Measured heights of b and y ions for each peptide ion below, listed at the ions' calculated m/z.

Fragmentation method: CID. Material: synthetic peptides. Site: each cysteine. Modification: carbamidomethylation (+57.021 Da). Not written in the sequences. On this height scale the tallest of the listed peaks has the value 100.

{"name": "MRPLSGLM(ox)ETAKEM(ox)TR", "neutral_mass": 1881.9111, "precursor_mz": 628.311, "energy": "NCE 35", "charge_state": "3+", "peakList": [[1385.640, 1, "y12+"], [1331.681, 1, "b12+"], [1241.586, 1, "y10+"], [1203.586, 7, "b11+"], [1132.549, 5, "b10+"], [1128.502, 3, "y9+"], [1031.501, 12, "b9+"], [981.467, 14, "y8+"], [902.459, 8, "b8+"], [876.443, 8, "y15++"], [854.907, 12, "b15++"], [852.424, 34, "y7+"], [804.383, 14, "b14++"], [798.392, 75, "y14++"], [755.423, 33, "b7+"], [751.377, 27, "y6+"], [749.866, 14, "y13++"], [730.865, 7, "b13++"], [693.324, 12, "y12++"], [680.340, 34, "y5+"], [666.344, 3, "b12++"], [642.339, 11, "b6+"], [621.297, 2, "y10++"], [602.297, 27, "b11++"], [585.318, 100, "b5+"], [566.778, 16, "b10++"], [564.755, 31, "y9++"], [552.245, 43, "y4+"], [516.254, 10, "b9++"], [498.286, 14, "b4+"], [491.237, 9, "y8++"], [451.733, 15, "b8++"], [426.716, 22, "y7++"], [423.202, 13, "y3+"], [385.202, 6, "b3+"], [378.215, 6, "b7++"], [376.192, 10, "y6++"], [340.673, 12, "y5++"], [321.673, 2, "b6++"], [293.163, 2, "b5++"], [288.149, 22, "b2+"], [276.167, 5, "y2+"], [212.105, 2, "y3++"], [193.104, 1, "b3++"], [175.119, 1, "y1+"]]}

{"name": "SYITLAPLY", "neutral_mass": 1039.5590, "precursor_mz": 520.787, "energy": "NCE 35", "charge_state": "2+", "peakList": [[859.492, 26, "b8+"], [790.471, 4, "y7+"], [746.408, 3, "b7+"], [677.387, 8, "y6+"], [649.356, 76, "b6+"], [578.318, 72, "b5+"], [576.339, 5, "y5+"], [465.234, 13, "b4+"], [463.255, 100, "y4+"], [392.218, 80, "y3+"], [364.187, 6, "b3+"], [295.165, 11, "y2+"], [251.103, 3, "b2+"], [182.081, 19, "y1+"]]}

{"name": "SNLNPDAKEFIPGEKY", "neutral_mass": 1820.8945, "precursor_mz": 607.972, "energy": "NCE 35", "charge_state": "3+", "peakList": [[1512.733, 1, "b14+"], [1383.690, 1, "b13+"], [1229.616, 11, "b11+"], [1181.620, 1, "y10+"], [1116.532, 7, "b10+"], [1110.583, 1, "y9+"], [982.488, 2, "y8+"], [969.464, 2, "b9+"], [853.445, 2, "y7+"], [840.421, 1, "b8+"], [820.918, 5, "b15++"], [810.917, 62, "y14++"], [756.870, 1, "b14++"], [754.375, 48, "y13++"], [712.326, 4, "b7+"], [706.377, 6, "y6+"], [697.354, 55, "y12++"], [692.349, 1, "b13++"], [663.838, 2, "b12++"], [641.289, 4, "b6+"], [615.312, 2, "b11++"], [593.293, 100, "y5+"], [591.314, 17, "y10++"], [558.770, 12, "b10++"], [526.262, 2, "b5+"], [496.240, 5, "y4+"], [491.748, 1, "y8++"], [485.235, 2, "b9++"], [439.219, 1, "y3+"], [429.209, 12, "b4+"], [427.226, 2, "y7++"], [353.692, 1, "y6++"], [315.166, 6, "b3+"], [310.176, 2, "y2+"], [297.150, 35, "y5++"], [248.624, 1, "y4++"], [220.113, 1, "y3++"], [202.082, 9, "b2+"], [182.081, 1, "y1+"]]}